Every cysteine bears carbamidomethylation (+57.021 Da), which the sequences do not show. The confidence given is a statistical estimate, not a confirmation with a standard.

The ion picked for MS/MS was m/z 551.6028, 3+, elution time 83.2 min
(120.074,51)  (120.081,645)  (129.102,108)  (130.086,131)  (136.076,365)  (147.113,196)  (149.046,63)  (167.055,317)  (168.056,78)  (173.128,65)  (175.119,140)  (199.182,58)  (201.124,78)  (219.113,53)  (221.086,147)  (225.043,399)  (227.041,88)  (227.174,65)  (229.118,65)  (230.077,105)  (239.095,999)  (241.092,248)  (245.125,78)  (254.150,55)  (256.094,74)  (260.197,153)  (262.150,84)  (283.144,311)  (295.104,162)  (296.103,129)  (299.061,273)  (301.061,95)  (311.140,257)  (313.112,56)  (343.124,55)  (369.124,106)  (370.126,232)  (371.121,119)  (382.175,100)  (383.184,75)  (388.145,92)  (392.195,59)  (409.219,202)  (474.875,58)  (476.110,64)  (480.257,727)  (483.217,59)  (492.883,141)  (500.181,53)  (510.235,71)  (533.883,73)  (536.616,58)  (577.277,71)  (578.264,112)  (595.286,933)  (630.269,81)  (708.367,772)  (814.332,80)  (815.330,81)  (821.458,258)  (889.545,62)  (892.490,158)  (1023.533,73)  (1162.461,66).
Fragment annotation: 175.119 -> y1 +R, 262.150 -> y2 +S, 409.219 -> y3 +F, 480.257 -> y4 +A, 595.286 -> y5 +D, 708.367 -> y6 +L, 821.458 -> y7 +L, 892.490 -> y8 +A, 1023.533 -> y9 +M, 230.077 -> b2 +ND, 388.145 -> b4 +GT, 630.269 -> b6 +IE, 245.125 -> y2-NH3, 392.195 -> y3-NH3, 577.277 -> y5-H2O, 578.264 -> y5-NH3, 371.121 -> b4-NH3, 483.217 -> b5-H2O, 814.332 -> b8-H2O, 815.330 -> b8-NH3, 199.182 -> int LL-CO, 201.124 -> int LD-CO, 219.113 -> int AF, 227.174 -> int LL, 229.118 -> int LD, 120.081 -> imm F
Putative IDs:
1. NDGTIEMALLDAFSR, 99%
Modified residues: none | Monoisotopic mass: 1651.7876 Da | Precursor mass error: -0.6 ppm | Share of listed intensity explained: 47% | Bonds covered: 11 of 14 | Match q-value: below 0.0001

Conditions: For digestion, trypsin was used. Precursor fragmentation: HCD.